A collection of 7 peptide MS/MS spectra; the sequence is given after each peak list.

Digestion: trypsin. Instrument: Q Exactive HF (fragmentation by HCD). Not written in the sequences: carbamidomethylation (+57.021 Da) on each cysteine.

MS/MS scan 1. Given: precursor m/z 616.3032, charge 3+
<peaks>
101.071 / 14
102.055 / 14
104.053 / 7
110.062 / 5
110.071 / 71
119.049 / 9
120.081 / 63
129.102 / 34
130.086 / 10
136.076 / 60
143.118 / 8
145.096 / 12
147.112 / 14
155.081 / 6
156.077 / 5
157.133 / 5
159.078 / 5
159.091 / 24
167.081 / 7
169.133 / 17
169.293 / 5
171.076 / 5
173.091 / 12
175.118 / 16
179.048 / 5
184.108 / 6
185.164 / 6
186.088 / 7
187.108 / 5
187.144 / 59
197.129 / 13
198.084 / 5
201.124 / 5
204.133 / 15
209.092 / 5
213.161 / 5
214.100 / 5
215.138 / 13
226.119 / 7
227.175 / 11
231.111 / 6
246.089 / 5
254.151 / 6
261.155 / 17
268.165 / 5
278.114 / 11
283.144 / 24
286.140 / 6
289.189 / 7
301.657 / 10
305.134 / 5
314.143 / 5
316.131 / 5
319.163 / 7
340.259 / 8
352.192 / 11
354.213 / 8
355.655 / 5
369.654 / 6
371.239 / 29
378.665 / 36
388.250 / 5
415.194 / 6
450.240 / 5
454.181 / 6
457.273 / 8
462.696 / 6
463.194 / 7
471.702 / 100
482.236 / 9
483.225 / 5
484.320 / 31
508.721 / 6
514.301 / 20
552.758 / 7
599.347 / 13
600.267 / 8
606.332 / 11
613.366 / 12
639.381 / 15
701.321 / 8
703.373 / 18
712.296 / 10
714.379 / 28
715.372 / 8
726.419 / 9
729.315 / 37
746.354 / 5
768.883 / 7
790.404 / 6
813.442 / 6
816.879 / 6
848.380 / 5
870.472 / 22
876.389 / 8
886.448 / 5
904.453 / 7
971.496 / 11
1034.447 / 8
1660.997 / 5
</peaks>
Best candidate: QRDEAEFTGVDDIPVR
Match probability: 99%
Explained intensity: 25% | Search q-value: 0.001
Explained peaks: 101.07 a1, 102.06 imm E, 120.08 imm F, 175.12 y1, 354.21 y3-NH3, 371.24 y3, 484.32 y4, 508.72 b9-H2O^2, 599.35 y5, 600.27 b5, 701.32 a6, 712.30 b6-NH3, 714.38 y6, 729.32 b6, 813.44 y7, 870.47 y8, 876.39 b7, 1034.45 b9

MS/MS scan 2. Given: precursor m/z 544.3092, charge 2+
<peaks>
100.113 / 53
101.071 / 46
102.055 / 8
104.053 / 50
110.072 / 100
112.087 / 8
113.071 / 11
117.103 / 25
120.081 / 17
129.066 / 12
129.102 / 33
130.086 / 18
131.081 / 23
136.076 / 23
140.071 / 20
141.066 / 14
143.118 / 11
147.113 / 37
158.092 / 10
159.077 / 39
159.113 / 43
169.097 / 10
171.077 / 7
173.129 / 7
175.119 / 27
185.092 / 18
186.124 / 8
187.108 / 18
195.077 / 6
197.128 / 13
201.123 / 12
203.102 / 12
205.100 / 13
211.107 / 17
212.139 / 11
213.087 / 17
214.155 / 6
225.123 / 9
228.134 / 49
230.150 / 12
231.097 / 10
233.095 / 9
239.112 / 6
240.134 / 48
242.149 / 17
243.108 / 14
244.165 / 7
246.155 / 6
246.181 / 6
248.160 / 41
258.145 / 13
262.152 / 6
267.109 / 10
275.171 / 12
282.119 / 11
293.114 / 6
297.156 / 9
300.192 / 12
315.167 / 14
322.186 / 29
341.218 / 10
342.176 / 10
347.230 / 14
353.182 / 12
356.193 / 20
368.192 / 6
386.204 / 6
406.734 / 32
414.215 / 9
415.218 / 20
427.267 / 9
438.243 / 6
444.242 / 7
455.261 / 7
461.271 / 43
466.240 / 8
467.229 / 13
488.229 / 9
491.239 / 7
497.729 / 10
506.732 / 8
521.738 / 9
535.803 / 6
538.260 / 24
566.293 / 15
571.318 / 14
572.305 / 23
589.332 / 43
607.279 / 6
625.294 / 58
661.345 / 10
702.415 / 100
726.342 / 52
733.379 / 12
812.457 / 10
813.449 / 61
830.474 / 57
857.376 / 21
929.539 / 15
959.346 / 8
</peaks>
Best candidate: ASVQLQNVTK
Match probability: 99%
Explained intensity: 42% | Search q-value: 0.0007
Explained peaks: 101.07 imm Q, 129.10 y1-H2O, 130.09 y1-NH3, 131.08 a2, 141.07 b2-H2O, 147.11 y1, 159.08 b2, 230.15 a3, 240.13 b3-H2O, 248.16 y2, 258.15 b3, 297.16 SVQ-H2O internal, 315.17 SVQ internal, 341.22 VQL internal, 342.18 QNV internal, 347.23 y3, 356.19 LQN internal, 368.19 b4-H2O, 386.20 b4, 406.73 y7-H2O^2, 444.24 y4-NH3, 455.26 LQNV internal, 461.27 y4, 571.32 y5-H2O, 572.31 y5-NH3, 589.33 y5, 702.42 y6, 812.46 y7-H2O, 813.45 y7-NH3, 830.47 y7, 929.54 y8

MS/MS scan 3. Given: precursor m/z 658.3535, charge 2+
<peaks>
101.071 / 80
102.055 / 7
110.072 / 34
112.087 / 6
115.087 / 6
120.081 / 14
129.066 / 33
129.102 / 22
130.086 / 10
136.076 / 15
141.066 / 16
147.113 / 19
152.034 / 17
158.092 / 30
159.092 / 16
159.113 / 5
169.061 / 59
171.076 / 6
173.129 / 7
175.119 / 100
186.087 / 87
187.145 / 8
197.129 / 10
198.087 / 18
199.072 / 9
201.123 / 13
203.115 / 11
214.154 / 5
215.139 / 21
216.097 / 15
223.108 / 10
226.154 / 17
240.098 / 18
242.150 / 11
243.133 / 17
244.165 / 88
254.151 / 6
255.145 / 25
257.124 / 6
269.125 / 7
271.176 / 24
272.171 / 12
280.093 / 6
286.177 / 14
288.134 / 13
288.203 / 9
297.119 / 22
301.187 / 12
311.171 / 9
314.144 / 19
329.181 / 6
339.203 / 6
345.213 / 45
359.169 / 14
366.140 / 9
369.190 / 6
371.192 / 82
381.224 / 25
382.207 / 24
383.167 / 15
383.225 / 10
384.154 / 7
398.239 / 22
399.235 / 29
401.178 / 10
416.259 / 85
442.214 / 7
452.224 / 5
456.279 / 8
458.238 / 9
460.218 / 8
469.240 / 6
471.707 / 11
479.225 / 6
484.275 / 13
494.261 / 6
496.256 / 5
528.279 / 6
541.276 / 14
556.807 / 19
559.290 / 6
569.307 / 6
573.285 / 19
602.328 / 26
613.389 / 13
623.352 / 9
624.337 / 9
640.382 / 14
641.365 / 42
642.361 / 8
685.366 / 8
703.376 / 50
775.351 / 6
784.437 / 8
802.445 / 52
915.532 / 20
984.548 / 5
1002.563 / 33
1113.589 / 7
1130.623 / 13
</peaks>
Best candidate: GQQSLVTWATPK
Match probability: 99%
Explained intensity: 45% | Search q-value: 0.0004
Explained peaks: 101.07 imm Q, 129.10 y1-H2O, 130.09 y1-NH3, 147.11 y1, 158.09 a2, 159.09 imm W, 169.06 b2-NH3, 186.09 b2, 226.15 y2-H2O, 244.17 y2, 297.12 b3-NH3, 311.17 QSL-H2O internal, 314.14 b3, 329.18 QSL internal, 345.21 y3, 359.17 TWA internal, 383.17 b4-H2O, 384.15 b4-NH3, 398.24 y4-H2O, 401.18 b4, 458.24 VTWA internal, 460.22 TWAT internal, 496.26 b5-H2O, 556.81 y10-H2O^2, 602.33 y5, 685.37 y6-H2O, 703.38 y6, 784.44 y7-H2O, 802.45 y7, 915.53 y8, 984.55 y9-H2O, 1002.56 y9, 1113.59 y10-NH3, 1130.62 y10

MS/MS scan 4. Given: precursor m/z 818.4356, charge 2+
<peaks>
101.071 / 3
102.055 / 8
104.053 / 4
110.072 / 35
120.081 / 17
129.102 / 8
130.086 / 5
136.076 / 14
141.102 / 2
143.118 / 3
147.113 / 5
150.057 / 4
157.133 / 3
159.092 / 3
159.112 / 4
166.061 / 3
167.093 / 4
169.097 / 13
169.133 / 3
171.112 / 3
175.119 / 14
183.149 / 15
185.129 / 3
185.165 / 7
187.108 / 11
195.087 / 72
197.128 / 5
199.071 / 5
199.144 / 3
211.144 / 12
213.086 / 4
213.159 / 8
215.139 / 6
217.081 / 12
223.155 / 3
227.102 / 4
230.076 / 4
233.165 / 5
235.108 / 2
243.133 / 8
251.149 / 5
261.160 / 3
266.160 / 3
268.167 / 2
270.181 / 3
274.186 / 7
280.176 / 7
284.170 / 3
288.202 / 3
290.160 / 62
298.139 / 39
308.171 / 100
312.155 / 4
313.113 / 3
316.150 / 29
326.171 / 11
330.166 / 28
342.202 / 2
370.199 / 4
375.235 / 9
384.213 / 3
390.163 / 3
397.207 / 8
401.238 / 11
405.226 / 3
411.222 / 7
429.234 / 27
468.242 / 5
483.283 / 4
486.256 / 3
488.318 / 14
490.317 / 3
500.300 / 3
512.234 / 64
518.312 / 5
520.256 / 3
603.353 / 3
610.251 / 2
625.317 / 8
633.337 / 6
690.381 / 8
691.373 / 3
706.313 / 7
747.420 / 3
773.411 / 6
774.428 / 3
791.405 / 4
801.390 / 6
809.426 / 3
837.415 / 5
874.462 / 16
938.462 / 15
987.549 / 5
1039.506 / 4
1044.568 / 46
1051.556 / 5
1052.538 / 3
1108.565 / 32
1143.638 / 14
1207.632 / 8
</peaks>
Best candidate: VSELVGLTM(+15.99)SDISLR
Match probability: 99%
Explained intensity: 38% | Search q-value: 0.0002
Explained peaks: 102.06 imm E, 104.05 imm M, 159.11 a2, 169.10 b2-H2O, 175.12 y1, 187.11 b2, 270.18 LVG internal, 288.20 y2, 298.14 b3-H2O, 312.16 SEL-H2O internal, 316.15 b3, 330.17 SEL internal, 342.20 ELV internal, 375.24 y3, 401.24 a4, 411.22 b4-H2O, 429.23 b4, 488.32 y4, 603.35 y5, 690.38 y6, 773.41 y7-CH4SO, 809.43 precursor-H2O^2, 837.42 y7, 874.46 y8-CH4SO, 938.46 y8, 987.55 y9-CH4SO, 1044.57 y10-CH4SO, 1051.56 y9, 1108.57 y10, 1143.64 y11-CH4SO, 1207.63 y11

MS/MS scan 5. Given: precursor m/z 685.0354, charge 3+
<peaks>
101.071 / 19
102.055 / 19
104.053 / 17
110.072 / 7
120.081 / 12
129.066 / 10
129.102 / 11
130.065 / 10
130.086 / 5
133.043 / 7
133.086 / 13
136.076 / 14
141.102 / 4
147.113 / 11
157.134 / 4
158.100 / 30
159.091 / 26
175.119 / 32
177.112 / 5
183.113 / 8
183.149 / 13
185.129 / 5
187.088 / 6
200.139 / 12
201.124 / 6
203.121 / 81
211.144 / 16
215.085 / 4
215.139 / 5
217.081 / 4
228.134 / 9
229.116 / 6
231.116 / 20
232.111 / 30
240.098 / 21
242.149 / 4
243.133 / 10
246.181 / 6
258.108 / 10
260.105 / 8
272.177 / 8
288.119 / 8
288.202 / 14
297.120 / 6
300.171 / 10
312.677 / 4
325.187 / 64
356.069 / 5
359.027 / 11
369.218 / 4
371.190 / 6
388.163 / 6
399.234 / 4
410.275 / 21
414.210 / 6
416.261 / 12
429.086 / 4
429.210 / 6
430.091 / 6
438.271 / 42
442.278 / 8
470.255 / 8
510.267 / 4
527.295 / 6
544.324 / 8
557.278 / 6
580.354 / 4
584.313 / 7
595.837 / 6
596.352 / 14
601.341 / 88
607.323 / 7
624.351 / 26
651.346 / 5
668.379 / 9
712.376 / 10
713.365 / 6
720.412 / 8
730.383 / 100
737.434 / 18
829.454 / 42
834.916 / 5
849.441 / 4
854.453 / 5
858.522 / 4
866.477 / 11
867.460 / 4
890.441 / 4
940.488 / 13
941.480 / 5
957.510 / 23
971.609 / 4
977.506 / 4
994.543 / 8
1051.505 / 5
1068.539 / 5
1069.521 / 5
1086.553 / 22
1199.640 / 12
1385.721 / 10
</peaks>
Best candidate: MVPLNIWLEQVEGQQLR
Match probability: 99%
Explained intensity: 68% | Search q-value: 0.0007
Explained peaks: 101.07 imm Q, 102.06 imm E, 104.05 imm M, 159.09 imm W, 175.12 y1, 183.15 PL-CO internal, 200.14 LN-CO internal, 201.12 VE-CO internal, 203.12 a2, 211.14 PL internal, 215.14 LE-CO internal, 228.13 LN internal, 229.12 VE internal, 231.12 b2, 240.10 EQ-H2O internal, 242.15 QL internal, 243.13 LE internal, 258.11 EQ internal, 288.20 y2, 300.17 a3, 325.19 PLN internal, 371.19 LEQ internal, 399.23 y3-NH3, 416.26 y3, 429.21 WLE internal, 438.27 PLNI internal, 470.26 y8-H2O^2, 527.30 y4-NH3, 544.32 y4, 584.31 y5-NH3, 601.34 y5, 624.35 PLNIW internal, 668.38 b6, 712.38 y6-H2O, 730.38 y6, 737.43 PLNIWL internal, 829.45 y7, 854.45 b7, 940.49 y8-NH3, 957.51 y8, 1068.54 y9-H2O, 1069.52 y9-NH3, 1086.55 y9, 1199.64 y10, 1385.72 y11

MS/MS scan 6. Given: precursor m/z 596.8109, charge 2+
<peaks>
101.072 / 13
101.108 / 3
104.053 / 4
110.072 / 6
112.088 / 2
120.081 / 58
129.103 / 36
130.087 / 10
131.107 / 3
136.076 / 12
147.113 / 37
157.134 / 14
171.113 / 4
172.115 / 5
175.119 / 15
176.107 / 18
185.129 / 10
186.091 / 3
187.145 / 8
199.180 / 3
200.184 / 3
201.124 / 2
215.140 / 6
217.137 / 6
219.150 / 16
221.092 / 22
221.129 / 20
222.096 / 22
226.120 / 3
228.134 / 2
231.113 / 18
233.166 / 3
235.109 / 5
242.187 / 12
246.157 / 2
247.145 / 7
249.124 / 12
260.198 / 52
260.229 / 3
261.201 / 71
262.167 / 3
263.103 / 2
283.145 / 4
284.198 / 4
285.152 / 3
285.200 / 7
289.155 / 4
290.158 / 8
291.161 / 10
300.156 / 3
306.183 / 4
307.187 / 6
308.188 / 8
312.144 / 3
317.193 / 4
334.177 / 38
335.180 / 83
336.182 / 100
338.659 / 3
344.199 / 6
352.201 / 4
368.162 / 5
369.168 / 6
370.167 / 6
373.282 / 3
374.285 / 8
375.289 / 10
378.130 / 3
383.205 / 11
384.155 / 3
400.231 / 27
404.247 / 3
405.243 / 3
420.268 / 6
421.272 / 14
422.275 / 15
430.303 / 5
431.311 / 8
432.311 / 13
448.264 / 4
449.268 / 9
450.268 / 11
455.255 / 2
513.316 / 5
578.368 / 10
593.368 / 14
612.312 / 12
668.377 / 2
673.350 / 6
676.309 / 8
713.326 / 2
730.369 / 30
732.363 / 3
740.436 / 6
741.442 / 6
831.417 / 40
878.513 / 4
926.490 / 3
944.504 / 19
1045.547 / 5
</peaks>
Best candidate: FTLTGCLPQR
Match probability: 99%
Explained intensity: 24% | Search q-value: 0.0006
Explained peaks: 101.07 imm Q, 112.09 imm R-NH3, 120.08 imm F, 175.12 y1, 221.13 a2, 231.11 b2-H2O, 249.12 b2, 344.20 b3-H2O, 383.21 y3-NH3, 400.23 y3, 513.32 y4, 673.35 y5, 730.37 y6, 831.42 y7, 926.49 y8-H2O, 944.50 y8, 1045.55 y9

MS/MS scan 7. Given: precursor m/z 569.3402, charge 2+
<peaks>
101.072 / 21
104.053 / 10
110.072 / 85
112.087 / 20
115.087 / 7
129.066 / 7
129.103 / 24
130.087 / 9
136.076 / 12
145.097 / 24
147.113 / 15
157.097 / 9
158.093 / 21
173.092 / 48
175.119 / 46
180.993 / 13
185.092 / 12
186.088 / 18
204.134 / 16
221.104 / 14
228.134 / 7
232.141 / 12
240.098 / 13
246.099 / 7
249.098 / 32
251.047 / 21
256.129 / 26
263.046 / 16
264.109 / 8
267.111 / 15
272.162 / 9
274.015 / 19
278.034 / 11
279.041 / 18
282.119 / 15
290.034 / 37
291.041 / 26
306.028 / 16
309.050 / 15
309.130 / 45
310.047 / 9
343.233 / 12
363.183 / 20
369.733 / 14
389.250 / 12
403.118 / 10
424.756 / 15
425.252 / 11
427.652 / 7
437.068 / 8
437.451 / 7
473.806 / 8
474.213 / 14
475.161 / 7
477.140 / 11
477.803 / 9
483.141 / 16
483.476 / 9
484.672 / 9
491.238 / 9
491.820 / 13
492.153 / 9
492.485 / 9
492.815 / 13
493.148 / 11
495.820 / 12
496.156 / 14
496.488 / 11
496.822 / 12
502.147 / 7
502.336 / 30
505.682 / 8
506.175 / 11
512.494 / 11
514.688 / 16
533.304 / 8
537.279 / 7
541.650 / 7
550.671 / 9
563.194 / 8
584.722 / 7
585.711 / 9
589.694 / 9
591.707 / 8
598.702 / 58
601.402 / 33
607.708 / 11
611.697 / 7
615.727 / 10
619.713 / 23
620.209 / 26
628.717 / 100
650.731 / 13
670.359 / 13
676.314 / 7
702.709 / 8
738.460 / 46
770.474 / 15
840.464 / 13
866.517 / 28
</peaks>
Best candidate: TAVQHVILTR
Match probability: 99%
Explained intensity: 28% | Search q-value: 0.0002
Explained peaks: 101.07 imm Q, 110.07 imm H, 112.09 imm R-NH3, 145.10 a2, 158.09 y1-NH3, 173.09 b2, 175.12 y1, 272.16 b3, 369.73 y6^2, 389.25 y3, 424.76 y7-H2O^2, 425.25 y7-NH3^2, 502.34 y4, 537.28 b5, 601.40 y5, 738.46 y6, 866.52 y7